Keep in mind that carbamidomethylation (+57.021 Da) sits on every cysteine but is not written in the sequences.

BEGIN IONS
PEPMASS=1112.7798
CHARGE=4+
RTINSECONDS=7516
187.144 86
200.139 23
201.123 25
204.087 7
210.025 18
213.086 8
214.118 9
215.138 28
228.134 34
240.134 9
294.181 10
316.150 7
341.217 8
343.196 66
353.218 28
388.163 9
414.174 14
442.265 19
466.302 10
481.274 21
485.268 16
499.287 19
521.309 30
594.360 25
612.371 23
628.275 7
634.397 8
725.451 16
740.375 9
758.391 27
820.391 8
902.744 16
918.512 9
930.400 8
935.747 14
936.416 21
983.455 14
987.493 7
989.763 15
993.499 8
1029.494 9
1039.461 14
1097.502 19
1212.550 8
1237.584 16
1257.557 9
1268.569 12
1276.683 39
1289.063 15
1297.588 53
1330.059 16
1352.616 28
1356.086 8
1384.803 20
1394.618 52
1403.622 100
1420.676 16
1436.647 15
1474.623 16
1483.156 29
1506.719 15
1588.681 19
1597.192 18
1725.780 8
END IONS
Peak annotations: y2 +FK = 294.181, y4 +NL = 521.309, y5 +I = 634.397, y7 +FH = 918.512, y10 +SRD = 1276.683, y12 +DD = 1506.719, y16(2+) = 983.455, y18(2+) +VQ[+0.9840] = 1097.502, y22(2+) = 1297.588, y24(2+) +PD = 1403.622, y27(2+) +NLC = 1597.192, y30(2+) +GTV = 1725.780, b2 +TI = 215.138, b3 +Q = 343.196, b4 +V = 442.265, b5 +G = 499.287, b6 +L = 612.371, b7 +I = 725.451, y17-NH3(2+) = 1039.461, y22-NH3(2+) = 1289.063, y24-H2O(2+) = 1394.618, y25-H2O(2+) = 1474.623, y27-NH3(2+) = 1588.681, b5-H2O = 481.274, b6-H2O = 594.360, a2 = 187.144, int QV-CO = 200.139, int IS = 201.123, int PD = 213.086, int VN = 214.118, int QV = 228.134, int IQV = 341.217, int NLC = 388.163
Peptide: TIQVGLISWGTVNLCPDGNNDVQ[+0.9840]QESDDDSRDFHINLFK
Confidence: possible
Runners-up: TIQVGLISWGTVNLCPDGN[+0.9840]NDVQQESDDDSRDFHINLFK (unlikely); TIQVGLISWGTVNLCPDGNN[+0.9840]DVQQESDDDSRDFHINLFK (unlikely)
Localization is not certain.
Measured neutral mass: 4447.090 Da

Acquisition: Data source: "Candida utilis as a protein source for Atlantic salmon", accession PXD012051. The sample was obtained from Salmo salar. The sample: material: blood plasma. The protease here was trypsin. Data were collected on Q Exactive.